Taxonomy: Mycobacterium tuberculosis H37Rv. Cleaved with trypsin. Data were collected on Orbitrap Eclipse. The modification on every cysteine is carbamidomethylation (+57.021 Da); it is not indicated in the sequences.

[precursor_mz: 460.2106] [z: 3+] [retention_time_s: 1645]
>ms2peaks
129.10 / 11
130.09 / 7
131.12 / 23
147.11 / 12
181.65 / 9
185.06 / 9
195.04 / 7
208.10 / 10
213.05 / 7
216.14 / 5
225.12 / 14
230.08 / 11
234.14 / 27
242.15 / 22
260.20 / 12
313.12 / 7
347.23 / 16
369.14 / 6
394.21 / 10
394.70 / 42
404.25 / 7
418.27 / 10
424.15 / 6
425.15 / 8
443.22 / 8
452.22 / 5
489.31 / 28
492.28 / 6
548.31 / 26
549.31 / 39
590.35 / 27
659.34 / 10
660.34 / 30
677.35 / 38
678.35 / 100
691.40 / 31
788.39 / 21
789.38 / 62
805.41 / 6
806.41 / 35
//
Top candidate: EDMTLEEAQNAK
Reliability: 90%
Modified residues: none | Monoisotopic mass: 1377.6082 Da | Explained intensity: 17% | Source protein: S-adenosylmethionine-dependent methyltransferase UmaA (umaA, Q6MX39) | Position in protein: 40-51 | Observed mass: 1377.610 Da
Annotated peaks: 129.10 -> y1-H2O | 130.09 -> y1-NH3 | 147.11 -> y1 | 443.22 -> y4-NH3 | 660.34 -> y6 | 789.38 -> y7
Probable co-eluting peptide: DNTTAASLK, 2+, precursor 460.74. Ions: 230.08 -> b2 | 260.20 -> y2 | 347.23 -> y3 | 418.27 -> y4 | 489.31 -> y5 | 590.35 -> y6 | 691.40 -> y7